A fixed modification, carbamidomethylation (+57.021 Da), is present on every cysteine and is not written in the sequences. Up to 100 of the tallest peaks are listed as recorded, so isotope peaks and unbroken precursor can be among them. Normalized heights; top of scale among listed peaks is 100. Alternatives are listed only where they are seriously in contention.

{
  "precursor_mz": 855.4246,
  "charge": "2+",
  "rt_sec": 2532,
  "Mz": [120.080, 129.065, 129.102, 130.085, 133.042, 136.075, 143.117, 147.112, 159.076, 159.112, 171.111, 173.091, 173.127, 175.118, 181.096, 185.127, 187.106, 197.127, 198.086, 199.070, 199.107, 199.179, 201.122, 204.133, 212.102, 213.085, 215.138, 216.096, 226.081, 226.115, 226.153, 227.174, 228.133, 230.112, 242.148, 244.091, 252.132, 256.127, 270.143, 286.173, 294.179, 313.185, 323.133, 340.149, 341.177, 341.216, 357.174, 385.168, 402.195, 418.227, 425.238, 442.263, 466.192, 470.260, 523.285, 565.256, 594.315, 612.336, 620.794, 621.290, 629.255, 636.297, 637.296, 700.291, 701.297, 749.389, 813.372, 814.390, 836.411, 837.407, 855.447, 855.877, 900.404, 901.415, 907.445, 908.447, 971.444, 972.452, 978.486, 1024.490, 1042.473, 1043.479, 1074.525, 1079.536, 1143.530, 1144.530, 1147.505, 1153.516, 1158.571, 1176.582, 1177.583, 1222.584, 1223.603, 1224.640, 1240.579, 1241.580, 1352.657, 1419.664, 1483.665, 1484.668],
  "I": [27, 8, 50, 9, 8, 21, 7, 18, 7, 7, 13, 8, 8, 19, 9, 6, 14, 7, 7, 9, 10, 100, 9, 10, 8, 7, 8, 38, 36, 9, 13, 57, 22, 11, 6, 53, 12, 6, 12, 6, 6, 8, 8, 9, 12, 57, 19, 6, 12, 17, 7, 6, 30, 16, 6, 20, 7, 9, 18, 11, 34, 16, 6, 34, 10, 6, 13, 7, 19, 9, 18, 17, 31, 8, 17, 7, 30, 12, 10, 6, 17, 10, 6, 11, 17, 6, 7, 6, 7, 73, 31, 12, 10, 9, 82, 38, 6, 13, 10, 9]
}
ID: IINEPTAASLAYGM(ox)DK
Certainty: 99%
Competing matches: -
Modified residues: oxidation on M14; Calculated mass: 1708.8342 Da; Precursor mass error: +0.3 ppm; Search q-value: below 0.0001; Protein: Heat shock protein 70 (PTTT1_LOCUS3339, A0A8J9X113); Species: Phaeodactylum tricornutum; Measured neutral mass: 1708.835 Da; Order taken from the database: G13-D15
Ions assigned: 199.179 (a2), 1240.579 (y12), 1176.582 (y12-CH4SO), 227.174 (b2), 341.216 (b3), 129.102 (y1-H2O), 1241.580 (y12 iso1), 629.255 (y5), 700.291 (y6), 1177.583 (y12-CH4SO iso1), 900.404 (y8), 466.192 (y4), 971.444 (y9), 136.075 (Imm-Y), 565.256 (y5-CH4SO), 836.411 (y8-CH4SO), 357.174 (internal INE), 147.112 (y1), 620.794 (y12^2+), 1042.473 (y10), 907.445 (y9-CH4SO), 1143.530 (y11), 636.297 (y6-CH4SO), 470.260 (b4), 813.372 (y7), 1419.664 (y14-CH4SO), 402.195 (y4-CH4SO), 341.177 (internal PTAA), 270.143 (internal PTA), 972.452 (y9 iso1), 252.132 (internal PTA-H2O), 621.290 (y12^2+ iso1), 1079.536 (y11-CH4SO), 230.112 (internal AAS), 978.486 (y10-CH4SO), 1483.665 (y14), 1043.479 (y10 iso1), 701.297 (y6 iso1), 130.085 (y1-NH3), 1484.668 (y14 iso1), 837.407 (y8-CH4SO iso1), 901.415 (y8 iso1), 212.102 (internal AAS-H2O), 908.447 (y9-CH4SO iso1), 442.263 (a4), 637.296 (y6-CH4SO iso1), 1144.530 (y11 iso1)

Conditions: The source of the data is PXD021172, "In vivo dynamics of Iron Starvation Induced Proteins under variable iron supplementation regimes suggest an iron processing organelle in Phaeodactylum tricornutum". This sample is of Phaeodactylum tricornutum origin. Digested with trypsin. Instrument = Q Exactive Plus.